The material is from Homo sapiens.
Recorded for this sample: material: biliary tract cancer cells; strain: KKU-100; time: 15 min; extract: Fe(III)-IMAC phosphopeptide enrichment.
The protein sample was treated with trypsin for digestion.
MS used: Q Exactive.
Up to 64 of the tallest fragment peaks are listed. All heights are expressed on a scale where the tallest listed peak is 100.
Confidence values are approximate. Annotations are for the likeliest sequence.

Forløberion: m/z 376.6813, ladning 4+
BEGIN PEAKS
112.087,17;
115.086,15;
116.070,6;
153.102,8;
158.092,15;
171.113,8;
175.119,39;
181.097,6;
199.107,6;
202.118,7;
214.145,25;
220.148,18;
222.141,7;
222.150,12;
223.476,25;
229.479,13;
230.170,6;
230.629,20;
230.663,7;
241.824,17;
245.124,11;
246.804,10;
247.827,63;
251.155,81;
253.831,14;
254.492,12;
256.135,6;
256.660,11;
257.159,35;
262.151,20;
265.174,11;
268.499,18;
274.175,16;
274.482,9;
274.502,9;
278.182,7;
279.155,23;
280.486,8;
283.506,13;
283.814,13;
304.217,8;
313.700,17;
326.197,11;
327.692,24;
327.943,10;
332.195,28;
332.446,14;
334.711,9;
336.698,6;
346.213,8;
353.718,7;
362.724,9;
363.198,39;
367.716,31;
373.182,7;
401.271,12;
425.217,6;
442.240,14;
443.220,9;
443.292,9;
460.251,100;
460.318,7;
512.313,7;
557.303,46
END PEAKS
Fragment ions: y1 +R = 175.12, y2 +S = 262.15, y3 +T = 363.20, y4 +P = 460.25, y4++ = 230.63, y5 +P = 557.30, y5++ = 279.16, b2 +(tmt)-GR = 443.29, b2++ = 222.15, b4+++ +S(ph)R = 256.14, y1-NH3 = 158.09, y2-NH3 = 245.12, y4-H2O = 442.24, y4-NH3 = 443.22, b3-H3PO4 = 512.31, b3-H3PO4++ = 256.66, b4-H3PO4++ = 334.71, b5-H3PO4++ = 425.22, Imm-R-NH3 = 112.09, tag ion = 230.17
Plausible peptides:
  (tmt)-GRS(ph)RT(ph)PPTSR (confidence 99%)
Modified residues: a TMT 6/10/11-plex tag on the N-terminus, phosphorylation on S3 and phosphorylation on T5
Elemental formula: C52[13C]4H101N20[15N]O23P2
Calculated monoisotopic mass: 1502.6959 Da
Mass error: +0.1 ppm
Intensity explained: 38%
Bonds covered: 7 of 9
From protein: Serine/arginine repetitive matrix protein 2 (SRRM2, Q9UQ35)
Residues: 1840-1849
Taxon: Homo sapiens
Residues whose order the peaks leave open: G1-R2, S3-R4